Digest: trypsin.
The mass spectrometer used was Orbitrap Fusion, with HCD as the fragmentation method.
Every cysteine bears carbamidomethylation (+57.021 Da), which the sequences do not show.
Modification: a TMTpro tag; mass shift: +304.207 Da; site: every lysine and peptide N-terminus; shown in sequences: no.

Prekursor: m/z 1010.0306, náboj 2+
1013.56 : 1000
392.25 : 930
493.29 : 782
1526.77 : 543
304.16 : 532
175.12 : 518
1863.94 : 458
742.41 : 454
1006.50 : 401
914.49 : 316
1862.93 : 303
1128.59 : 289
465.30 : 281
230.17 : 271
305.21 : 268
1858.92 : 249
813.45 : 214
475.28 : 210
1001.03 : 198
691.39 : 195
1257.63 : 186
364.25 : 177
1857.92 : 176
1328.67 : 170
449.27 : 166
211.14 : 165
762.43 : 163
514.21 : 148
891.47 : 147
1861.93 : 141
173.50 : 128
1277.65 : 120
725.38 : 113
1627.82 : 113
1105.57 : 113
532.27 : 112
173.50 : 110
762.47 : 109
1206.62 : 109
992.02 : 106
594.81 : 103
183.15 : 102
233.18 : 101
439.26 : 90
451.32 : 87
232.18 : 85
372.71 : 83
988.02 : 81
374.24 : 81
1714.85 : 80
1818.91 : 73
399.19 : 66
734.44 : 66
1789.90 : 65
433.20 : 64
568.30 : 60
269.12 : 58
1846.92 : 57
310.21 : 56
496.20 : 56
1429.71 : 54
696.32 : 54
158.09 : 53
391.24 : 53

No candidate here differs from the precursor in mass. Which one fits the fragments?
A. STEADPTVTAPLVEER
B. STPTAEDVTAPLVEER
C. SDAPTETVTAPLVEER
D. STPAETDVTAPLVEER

Candidate B.

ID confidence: 0.99
Identified fragments: y(1)-NH3 158.09 | y(1) 175.12 | PL-CO internal 183.15 | PL internal 211.14 | y(2) 304.16 | intact tag 305.21 | PLV internal 310.21 | a(1) 364.25 | b(1) 392.25 | PTAE internal 399.19 | y(3) 433.20 | PLVE internal 439.26 | a(2) 465.30 | b(2)-H2O 475.28 | b(2) 493.29 | PTAED internal 514.21 | y(4) 532.27 | PLVEE internal 568.30 | b(4) 691.39 | y(6)-NH3 725.38 | a(5) 734.44 | y(6) 742.41 | b(5) 762.43 | y(7) 813.45 | b(6) 891.47 | y(8) 914.49 | precursor-H2O^2+ 1001.03 | b(7) 1006.50 | y(9) 1013.56 | b(8) 1105.57 | y(10) 1128.59 | b(9) 1206.62 | y(11) 1257.63 | b(10) 1277.65 | y(12) 1328.67 | y(13) 1429.71 | y(14) 1526.77 | y(15) 1627.82